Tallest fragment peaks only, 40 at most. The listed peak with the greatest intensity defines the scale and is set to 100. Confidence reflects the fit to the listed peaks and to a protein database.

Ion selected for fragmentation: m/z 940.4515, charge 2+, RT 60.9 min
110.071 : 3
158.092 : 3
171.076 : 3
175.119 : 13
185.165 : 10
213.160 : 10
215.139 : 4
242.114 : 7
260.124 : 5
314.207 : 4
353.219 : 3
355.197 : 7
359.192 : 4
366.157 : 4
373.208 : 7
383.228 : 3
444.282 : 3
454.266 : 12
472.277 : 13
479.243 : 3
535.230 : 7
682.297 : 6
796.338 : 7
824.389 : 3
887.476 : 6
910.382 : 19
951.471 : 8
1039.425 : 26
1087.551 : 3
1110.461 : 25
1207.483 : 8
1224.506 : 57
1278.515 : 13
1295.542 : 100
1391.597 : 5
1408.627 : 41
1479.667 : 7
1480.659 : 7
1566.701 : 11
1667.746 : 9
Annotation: y1 at 175.119, y4 at 535.230, y5 at 682.297, y6 at 796.338, y7 at 910.382, y8 at 1039.425, y9 at 1110.461, y10 at 1224.506, y11 at 1295.542, y12 at 1408.627, y13 at 1479.667, y14 at 1566.701, y15 at 1667.746, b2 at 213.160, b3 at 314.207, b5 at 472.277, y1-NH3 at 158.092, y10-NH3 at 1207.483, y11-NH3 at 1278.515, y12-NH3 at 1391.597, b4-H2O at 383.228, b5-H2O at 454.266, a2 at 185.165, a5 at 444.282, internal LT at 215.139, internal TSA-H2O at 242.114, internal TSA at 260.124, internal LTSA at 373.208, y13+i at 1480.659
Possible sequences: {"VLTSAIANAENNFNMDR": "secure"}
Modified residues: none; Elemental formula: C78H126N24O28S; Monoisotopic mass: 1878.8894 Da; Intensity explained: 90%; Bond coverage: 13 of 16; Measured neutral mass: 1878.888 Da; Residues the ladder does not order: V1-L2, N14-D16

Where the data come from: Protease for the digest: trypsin. Instrument | Orbitrap Exploris 480.